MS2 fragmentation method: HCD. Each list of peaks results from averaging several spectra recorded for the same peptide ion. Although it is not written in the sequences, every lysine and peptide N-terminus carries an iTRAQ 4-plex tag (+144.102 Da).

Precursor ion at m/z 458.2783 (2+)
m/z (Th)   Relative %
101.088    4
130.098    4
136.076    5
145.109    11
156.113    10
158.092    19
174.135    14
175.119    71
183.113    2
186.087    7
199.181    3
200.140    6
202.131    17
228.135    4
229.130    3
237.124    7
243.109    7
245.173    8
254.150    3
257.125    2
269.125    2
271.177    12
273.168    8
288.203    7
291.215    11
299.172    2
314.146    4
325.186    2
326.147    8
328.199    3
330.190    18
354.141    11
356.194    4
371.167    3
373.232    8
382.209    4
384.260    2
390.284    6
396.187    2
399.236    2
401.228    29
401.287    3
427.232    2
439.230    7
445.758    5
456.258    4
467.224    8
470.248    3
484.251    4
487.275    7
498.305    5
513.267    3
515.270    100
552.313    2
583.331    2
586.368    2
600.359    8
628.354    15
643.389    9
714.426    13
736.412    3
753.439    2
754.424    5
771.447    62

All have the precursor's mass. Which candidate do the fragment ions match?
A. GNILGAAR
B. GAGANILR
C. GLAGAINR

B, namely GAGANILR. Matched fragment ions of the b and y series: 4 for A, 12 for B and 3 for C.

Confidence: very strong, 99%
Fragment ions: cleaved tag 145.109 | y1-17 158.092 | a1 174.135 | y1 175.119 | AN internal 186.087 | NI-28 internal 200.140 | b1 202.131 | NI internal 228.135 | GAN internal 243.109 | a2 245.173 | y2-17 271.177 | b2 273.168 | y2 288.203 | ANI internal 299.172 | AGAN internal 314.146 | b3 330.190 | GANI internal 356.194 | a4 373.232 | y3-17 384.260 | b4 401.228 | y3 401.287 | a5 487.275 | y4-17 498.305 | b5 515.270 | y5 586.368 | a6 600.359 | b6 628.354 | y6 643.389 | y7 714.426